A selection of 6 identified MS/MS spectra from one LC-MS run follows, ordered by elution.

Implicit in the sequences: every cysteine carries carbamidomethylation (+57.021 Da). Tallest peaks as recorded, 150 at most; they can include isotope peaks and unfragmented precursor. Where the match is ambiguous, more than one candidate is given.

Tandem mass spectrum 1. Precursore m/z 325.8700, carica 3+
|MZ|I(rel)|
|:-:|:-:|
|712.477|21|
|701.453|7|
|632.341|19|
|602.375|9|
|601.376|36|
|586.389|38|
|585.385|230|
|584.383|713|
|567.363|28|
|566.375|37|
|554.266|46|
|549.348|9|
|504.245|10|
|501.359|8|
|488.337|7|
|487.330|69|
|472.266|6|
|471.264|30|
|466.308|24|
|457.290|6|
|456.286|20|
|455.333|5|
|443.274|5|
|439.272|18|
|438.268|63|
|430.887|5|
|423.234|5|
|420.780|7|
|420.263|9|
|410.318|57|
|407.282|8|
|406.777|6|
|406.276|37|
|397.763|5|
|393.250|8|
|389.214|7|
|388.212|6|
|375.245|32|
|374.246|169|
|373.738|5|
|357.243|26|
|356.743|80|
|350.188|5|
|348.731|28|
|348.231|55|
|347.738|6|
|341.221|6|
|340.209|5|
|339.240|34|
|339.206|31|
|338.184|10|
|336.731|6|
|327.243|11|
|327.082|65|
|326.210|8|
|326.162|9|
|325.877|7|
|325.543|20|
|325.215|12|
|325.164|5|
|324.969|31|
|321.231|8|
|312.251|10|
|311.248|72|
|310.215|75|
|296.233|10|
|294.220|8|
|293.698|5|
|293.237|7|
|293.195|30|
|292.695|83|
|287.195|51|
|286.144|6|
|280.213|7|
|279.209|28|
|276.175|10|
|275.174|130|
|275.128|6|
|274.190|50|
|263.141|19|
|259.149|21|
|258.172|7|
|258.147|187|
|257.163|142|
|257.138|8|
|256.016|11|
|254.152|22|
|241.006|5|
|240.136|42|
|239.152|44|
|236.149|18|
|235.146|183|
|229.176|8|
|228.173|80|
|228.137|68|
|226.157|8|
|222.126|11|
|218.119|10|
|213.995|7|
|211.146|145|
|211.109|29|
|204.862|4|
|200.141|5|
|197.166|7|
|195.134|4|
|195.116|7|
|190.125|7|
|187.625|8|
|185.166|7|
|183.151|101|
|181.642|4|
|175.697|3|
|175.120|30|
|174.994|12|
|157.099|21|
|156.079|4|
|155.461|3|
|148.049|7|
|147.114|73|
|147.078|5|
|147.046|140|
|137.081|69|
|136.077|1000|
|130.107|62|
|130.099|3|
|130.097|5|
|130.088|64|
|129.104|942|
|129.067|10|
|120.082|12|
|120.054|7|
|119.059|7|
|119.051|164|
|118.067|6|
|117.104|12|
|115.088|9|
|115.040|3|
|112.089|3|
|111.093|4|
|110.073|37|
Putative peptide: YVKPLVQK at M+1
Confidence: good
Fragment matches:
mz,ion
136.077,imm Y
129.104,y1-H2O
584.383,y5
585.385,y5 isotope
258.147,y2-NH3
235.146,a2
374.246,y3
211.146,internal-PL
257.163,y2-H2O
275.174,y2
183.151,internal-PL-CO
292.695,y5++
228.173,internal-VK
356.743,y6++
310.215,internal-PLV
147.114,y1
487.330,y4
137.081,imm Y isotope
228.137,internal-VQ
130.088,y1-NH3
348.231,y6-NH3++
586.389,y5 2nd isotope
406.276,y7++
601.376,b5
339.240,internal-KPL
375.245,y3 isotope
293.195,y5++ isotope
471.264,b4-NH3
348.731,y6-NH3++ isotope
357.243,y6++ isotope
712.477,y6
259.149,y2-NH3 isotope
325.543,parent+++
263.141,b2
236.149,a2 isotope
276.175,y2 isotope
602.375,b5 isotope
326.210,parent+++ 2nd isotope
187.625,y3++
226.157,internal-KP
229.176,internal-VK isotope
488.337,y4 isotope
325.877,parent+++ isotope
472.266,b4-NH3 isotope
341.221,internal-LVQ
406.777,y7++ isotope
397.763,y7-NH3++
200.141,internal-VQ-CO
293.698,y5++ 2nd isotope

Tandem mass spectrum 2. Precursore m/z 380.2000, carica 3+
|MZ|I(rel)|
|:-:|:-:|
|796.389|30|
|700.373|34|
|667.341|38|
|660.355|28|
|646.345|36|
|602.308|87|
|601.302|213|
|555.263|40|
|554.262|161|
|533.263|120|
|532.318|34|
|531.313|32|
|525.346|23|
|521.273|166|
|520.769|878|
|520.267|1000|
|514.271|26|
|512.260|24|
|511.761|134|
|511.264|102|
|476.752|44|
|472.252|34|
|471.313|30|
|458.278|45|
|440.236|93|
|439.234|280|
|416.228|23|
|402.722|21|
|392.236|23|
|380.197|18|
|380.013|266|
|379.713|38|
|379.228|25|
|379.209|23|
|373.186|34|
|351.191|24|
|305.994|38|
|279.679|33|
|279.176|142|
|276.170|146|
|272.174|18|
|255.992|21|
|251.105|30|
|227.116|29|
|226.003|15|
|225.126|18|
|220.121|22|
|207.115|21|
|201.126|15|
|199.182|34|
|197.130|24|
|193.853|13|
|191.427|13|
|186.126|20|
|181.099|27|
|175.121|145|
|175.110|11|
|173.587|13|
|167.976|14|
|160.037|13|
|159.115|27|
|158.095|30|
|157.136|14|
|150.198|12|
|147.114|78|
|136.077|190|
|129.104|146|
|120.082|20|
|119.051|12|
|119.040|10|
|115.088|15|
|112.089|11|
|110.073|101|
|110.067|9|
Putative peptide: VSRELN[Deamidated]YTR
Confidence: firm
Fragment matches:
mz,ion
520.267,y8++
520.769,y8++ isotope
439.234,y3
136.077,imm Y
521.273,y8++ 2nd isotope
554.262,y4
276.170,y2
175.121,y1
511.761,y8-NH3++
511.264,y8-H2O++
440.236,y3 isotope
476.752,y7++
555.263,y4 isotope
667.341,y5
472.252,b4
373.186,internal-SRE
700.373,b6
796.389,y6
158.095,y1-NH3
159.115,a2
512.260,y8-NH3++ isotope
220.121,y3++
112.089,imm R-NH3

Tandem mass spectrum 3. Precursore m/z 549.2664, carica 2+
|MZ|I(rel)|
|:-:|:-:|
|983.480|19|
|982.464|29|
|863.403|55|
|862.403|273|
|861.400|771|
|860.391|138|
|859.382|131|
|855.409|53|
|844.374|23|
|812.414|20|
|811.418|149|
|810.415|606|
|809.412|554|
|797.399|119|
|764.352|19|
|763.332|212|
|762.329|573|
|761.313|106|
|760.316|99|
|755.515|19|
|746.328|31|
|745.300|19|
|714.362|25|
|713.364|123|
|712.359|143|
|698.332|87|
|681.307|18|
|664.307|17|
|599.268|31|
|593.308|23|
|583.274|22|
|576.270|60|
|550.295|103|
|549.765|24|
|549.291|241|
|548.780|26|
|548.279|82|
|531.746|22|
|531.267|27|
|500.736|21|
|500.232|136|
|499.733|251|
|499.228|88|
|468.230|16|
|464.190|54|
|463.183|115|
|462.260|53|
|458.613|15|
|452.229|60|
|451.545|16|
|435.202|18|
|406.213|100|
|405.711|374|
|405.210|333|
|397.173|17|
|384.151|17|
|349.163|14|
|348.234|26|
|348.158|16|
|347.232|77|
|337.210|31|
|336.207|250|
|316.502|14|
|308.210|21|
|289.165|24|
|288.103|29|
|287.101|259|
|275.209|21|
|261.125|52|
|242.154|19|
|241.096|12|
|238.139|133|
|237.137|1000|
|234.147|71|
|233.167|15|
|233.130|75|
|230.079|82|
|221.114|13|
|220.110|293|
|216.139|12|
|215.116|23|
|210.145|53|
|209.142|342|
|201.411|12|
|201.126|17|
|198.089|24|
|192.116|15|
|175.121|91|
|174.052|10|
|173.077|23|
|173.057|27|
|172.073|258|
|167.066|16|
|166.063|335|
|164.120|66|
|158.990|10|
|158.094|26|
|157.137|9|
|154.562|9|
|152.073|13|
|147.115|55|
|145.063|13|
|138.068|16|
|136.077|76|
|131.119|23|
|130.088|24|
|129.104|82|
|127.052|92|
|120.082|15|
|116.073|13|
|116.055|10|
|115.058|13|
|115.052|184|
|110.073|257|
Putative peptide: VHVYM[Oxidation]YNR
Confidence: firm
Fragment matches:
mz,ion
237.137,b2
861.400,y6
762.329,y5
209.142,a2
862.403,y6 isotope
110.073,imm H
499.733,y7++
336.207,b3
763.332,y5 isotope
500.232,y7++ isotope
238.139,b2 isotope
797.399,y6-CH4SO
175.121,y1
698.332,y5-CH4SO
136.077,imm Y
452.229,y3
863.403,y6 2nd isotope
210.145,a2 isotope
337.210,b3 isotope
599.268,y4
158.094,y1-NH3
289.165,y2
844.374,y6-NH3
308.210,a3
500.736,y7++ 2nd isotope
745.300,y5-NH3
435.202,y3-NH3

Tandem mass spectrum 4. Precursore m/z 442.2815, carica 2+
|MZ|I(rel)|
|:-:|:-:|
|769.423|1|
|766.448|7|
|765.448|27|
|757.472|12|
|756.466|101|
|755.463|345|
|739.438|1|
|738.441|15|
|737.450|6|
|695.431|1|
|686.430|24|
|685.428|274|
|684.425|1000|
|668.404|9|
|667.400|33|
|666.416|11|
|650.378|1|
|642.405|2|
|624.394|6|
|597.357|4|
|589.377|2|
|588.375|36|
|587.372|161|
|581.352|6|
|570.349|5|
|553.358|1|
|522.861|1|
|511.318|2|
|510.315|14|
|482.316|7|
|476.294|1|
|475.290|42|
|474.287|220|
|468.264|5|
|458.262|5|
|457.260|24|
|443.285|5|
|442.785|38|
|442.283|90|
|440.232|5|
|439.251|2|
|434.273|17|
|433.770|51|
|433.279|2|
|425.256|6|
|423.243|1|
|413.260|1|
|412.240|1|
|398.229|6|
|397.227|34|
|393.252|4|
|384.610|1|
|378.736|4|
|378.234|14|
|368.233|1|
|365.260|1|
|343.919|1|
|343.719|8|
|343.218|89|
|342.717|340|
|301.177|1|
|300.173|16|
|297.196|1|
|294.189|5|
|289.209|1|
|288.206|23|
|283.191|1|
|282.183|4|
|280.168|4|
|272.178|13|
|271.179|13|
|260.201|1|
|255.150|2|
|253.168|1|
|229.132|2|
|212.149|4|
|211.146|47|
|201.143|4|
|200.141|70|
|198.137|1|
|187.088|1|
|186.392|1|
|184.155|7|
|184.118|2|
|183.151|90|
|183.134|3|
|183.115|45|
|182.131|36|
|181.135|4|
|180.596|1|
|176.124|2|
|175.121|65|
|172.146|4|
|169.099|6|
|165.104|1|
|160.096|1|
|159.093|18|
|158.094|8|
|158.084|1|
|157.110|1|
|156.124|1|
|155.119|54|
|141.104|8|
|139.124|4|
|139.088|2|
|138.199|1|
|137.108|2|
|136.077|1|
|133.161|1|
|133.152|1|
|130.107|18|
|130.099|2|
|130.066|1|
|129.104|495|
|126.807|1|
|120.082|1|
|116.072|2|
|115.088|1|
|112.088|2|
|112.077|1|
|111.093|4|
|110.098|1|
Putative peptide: KAPLWLR
Confidence: firm
Fragment matches:
mz,ion
684.425,y5
755.463,y6
342.717,y5++
685.428,y5 isotope
474.287,y3
587.372,y4
756.466,y6 isotope
442.283,parent++
183.151,internal-PL-CO
343.218,y5++ isotope
200.141,b2
175.121,y1
433.770,parent-NH3++
211.146,internal-PL
183.115,b2-NH3
475.290,y3 isotope
442.785,parent++ isotope
182.131,b2-H2O
588.375,y4 isotope
397.227,internal-PLW
667.400,y5-NH3
457.260,y3-NH3
686.430,y5 2nd isotope
288.206,y2
159.093,imm W
434.273,parent-NH3++ isotope
300.173,internal-LW
738.441,y6-NH3
378.234,y6++
510.315,internal-PLWL
272.178,internal-LW-CO
271.179,y2-NH3
757.472,y6 2nd isotope
668.404,y5-NH3 isotope
158.094,y1-NH3
343.719,y5++ 2nd isotope
141.104,internal-AP-CO
184.155,internal-PL-CO isotope
398.229,internal-PLW isotope
169.099,internal-AP
468.264,internal-APLW
443.285,parent++ 2nd isotope
570.349,y4-NH3
458.262,y3-NH3 isotope
294.189,y4++
212.149,internal-PL isotope
172.146,a2
282.183,internal-APL
393.252,b4-NH3
378.736,y6++ isotope
201.143,b2 isotope
280.168,b3-NH3
183.134,b2-H2O isotope
112.088,imm R-NH3
511.318,internal-PLWL isotope
433.279,parent-H2O++
176.124,y1 isotope
184.118,b2-NH3 isotope
589.377,y4 2nd isotope
413.260,internal-LWL
301.177,internal-LW isotope
476.294,y3 2nd isotope
297.196,b3
739.438,y6-NH3 isotope
289.209,y2 isotope
157.110,y1-H2O
160.096,imm W isotope

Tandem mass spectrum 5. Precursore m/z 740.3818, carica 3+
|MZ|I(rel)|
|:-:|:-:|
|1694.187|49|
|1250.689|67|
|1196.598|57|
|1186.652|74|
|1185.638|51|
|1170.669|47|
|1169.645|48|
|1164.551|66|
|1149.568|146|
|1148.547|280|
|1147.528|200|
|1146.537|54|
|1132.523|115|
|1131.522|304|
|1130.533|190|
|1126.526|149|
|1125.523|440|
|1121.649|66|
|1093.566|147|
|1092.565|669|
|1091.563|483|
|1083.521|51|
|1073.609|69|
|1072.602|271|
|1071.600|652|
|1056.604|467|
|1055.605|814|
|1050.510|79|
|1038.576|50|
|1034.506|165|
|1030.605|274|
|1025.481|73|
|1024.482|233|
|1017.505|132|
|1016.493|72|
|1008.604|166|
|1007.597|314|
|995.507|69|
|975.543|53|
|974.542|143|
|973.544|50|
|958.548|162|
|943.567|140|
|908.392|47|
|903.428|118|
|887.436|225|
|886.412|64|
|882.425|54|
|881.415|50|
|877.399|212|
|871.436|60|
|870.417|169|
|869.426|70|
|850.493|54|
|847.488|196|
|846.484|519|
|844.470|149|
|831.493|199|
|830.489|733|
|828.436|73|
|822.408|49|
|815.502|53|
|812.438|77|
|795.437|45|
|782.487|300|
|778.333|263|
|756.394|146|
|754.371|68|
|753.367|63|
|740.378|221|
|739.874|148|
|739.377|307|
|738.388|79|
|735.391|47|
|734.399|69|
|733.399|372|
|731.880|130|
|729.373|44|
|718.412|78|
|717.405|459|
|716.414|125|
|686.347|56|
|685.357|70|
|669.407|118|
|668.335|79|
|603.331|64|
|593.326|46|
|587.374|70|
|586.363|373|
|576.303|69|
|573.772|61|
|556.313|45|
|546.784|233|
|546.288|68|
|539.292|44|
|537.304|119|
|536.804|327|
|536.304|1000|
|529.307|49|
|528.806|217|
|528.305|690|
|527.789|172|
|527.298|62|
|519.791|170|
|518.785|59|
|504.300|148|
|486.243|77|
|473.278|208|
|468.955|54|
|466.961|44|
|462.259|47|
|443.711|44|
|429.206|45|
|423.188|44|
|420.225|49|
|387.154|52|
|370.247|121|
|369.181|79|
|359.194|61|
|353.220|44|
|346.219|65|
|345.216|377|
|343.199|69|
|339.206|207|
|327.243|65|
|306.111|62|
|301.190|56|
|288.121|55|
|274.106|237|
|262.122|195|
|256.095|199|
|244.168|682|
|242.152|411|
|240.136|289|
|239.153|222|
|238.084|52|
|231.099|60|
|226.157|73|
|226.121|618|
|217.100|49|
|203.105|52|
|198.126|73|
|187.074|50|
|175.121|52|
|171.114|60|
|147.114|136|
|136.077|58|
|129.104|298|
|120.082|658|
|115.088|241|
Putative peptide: QKIGEEAMFNPQLM[Oxidation]IQTPK
Confidence: firm
Fragment matches:
mz,ion
536.304,y9++
244.168,y2
120.082,imm F
1071.600,y9
846.484,y7
345.216,y3
586.363,y5
733.399,y6
536.804,y9++ isotope
1007.597,y9-CH4SO
1131.522,b10-NH3
782.487,y7-CH4SO
129.104,y1-H2O
240.136,b2-NH3
1148.547,b10
1072.602,y9 isotope
887.436,b8
239.153,b2-H2O
473.278,y4
339.206,internal-PQL
847.488,y7 isotope
1130.533,b10-H2O
527.789,y9-NH3++
870.417,b8-NH3
1008.604,y9-CH4SO isotope
1034.506,b9
504.300,y9-CH4SO++
756.394,b7
974.542,y8
147.114,y1
370.247,b3
537.304,y9++ 2nd isotope
1132.523,b10-NH3 isotope
668.335,b6-NH3
738.388,b7-H2O
486.243,internal-PQLM[Oxidation]
226.157,y2-H2O
1016.493,b9-H2O
685.357,b6
869.426,b8-H2O
343.199,internal-IQT
734.399,y6 isotope
1073.609,y9 2nd isotope
1121.649,y10-CH4SO
346.219,y3 isotope
527.298,y9-H2O++
975.543,y8 isotope
387.154,internal-GEEA
1185.638,y10
593.326,y10++
556.313,b5
539.292,b5-NH3
353.220,b3-NH3

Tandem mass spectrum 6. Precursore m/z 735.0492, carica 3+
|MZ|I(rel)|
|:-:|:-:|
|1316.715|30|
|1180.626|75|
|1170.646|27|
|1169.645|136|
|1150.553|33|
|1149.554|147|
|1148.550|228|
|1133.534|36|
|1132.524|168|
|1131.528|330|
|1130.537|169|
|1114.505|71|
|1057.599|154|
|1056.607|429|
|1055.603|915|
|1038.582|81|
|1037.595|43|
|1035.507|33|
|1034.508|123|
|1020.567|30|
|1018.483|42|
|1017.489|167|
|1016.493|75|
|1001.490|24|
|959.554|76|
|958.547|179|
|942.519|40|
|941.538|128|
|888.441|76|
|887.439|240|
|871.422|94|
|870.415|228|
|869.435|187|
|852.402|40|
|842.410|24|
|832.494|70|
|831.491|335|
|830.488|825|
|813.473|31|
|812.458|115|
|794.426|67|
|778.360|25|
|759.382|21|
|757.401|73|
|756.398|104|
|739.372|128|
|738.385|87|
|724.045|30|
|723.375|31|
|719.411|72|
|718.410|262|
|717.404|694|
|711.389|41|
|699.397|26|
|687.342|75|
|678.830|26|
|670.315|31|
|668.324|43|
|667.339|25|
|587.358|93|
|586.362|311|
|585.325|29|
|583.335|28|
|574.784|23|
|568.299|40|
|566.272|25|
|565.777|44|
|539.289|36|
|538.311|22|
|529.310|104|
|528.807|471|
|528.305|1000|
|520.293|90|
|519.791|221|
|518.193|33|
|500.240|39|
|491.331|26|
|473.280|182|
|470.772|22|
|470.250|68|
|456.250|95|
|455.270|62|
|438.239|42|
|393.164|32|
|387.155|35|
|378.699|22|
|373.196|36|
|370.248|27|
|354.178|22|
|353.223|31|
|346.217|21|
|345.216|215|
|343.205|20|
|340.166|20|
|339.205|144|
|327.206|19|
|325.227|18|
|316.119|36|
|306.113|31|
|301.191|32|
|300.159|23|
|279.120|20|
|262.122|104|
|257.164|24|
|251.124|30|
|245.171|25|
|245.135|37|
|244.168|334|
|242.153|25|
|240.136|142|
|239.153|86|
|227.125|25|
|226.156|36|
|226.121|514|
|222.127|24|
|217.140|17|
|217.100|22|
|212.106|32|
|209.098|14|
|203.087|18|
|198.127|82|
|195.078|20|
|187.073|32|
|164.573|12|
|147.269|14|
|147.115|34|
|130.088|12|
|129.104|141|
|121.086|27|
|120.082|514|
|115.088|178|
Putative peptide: QKIGEEAMFNPQLMIQTPK
Confidence: firm
Fragment matches:
mz,ion
528.305,y9++
1055.603,y9
830.488,y7
717.404,y6
120.082,imm F
226.121,internal-PQ
528.807,y9++ isotope
1056.607,y9 isotope
831.491,y7 isotope
244.168,y2
1131.528,b10-NH3
586.362,y5
718.410,y6 isotope
887.439,b8
1148.550,b10
870.415,b8-NH3
519.791,y9-NH3++
345.216,y3
869.435,b8-H2O
473.280,y4
958.547,y8
1130.537,b10-H2O
1132.524,b10-NH3 isotope
1017.489,b9-NH3
1149.554,b10 isotope
339.205,internal-PQL
240.136,b2-NH3
129.104,y1-H2O
1169.645,y10
739.372,b7-NH3
1034.508,b9
529.310,y9++ 2nd isotope
756.398,b7
262.122,internal-FN
456.250,y4-NH3
871.422,b8-NH3 isotope
520.293,y9-NH3++ isotope
738.385,b7-H2O
239.153,b2-H2O
198.127,internal-PQ-CO
1038.582,y9-NH3
888.441,b8 isotope
959.554,y8 isotope
687.342,b12++
1016.493,b9-H2O
757.401,b7 isotope
719.411,y6 2nd isotope
832.494,y7 2nd isotope
470.250,internal-PQLM
455.270,y4-H2O
565.777,b10-H2O++
1037.595,y9-H2O
1018.483,b9-NH3 isotope
711.389,internal-PQLMIQ
245.135,internal-LM
539.289,b5-NH3
1133.534,b10-NH3 2nd isotope
316.119,internal-GEE
226.156,y2-H2O
373.196,internal-QLM
387.155,internal-GEEA
147.115,y1
1035.507,b9 isotope
1150.553,b10 2nd isotope
187.073,internal-GE
212.106,internal-NP
393.164,internal-MFN
353.223,b3-NH3
251.124,internal-MF-CO
1316.715,y11
585.325,y10++
583.335,internal-PQLMI
370.248,b3
1170.646,y10 isotope
121.086,imm F isotope
699.397,y6-H2O
566.272,b10-NH3++
245.171,y2 isotope
227.125,internal-PQ isotope
242.153,internal-QL
257.164,b2
574.784,b10++
300.159,internal-IGE
378.699,b7++
470.772,y8-H2O++
346.217,y3 isotope
340.166,internal-NPQ
279.120,internal-MF
327.206,y3-H2O
203.087,internal-AM
217.140,internal-LM-CO
130.088,y1-NH3

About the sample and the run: Species of origin: Homo sapiens. Cleaved with trypsin. Fragmentation used: HCD.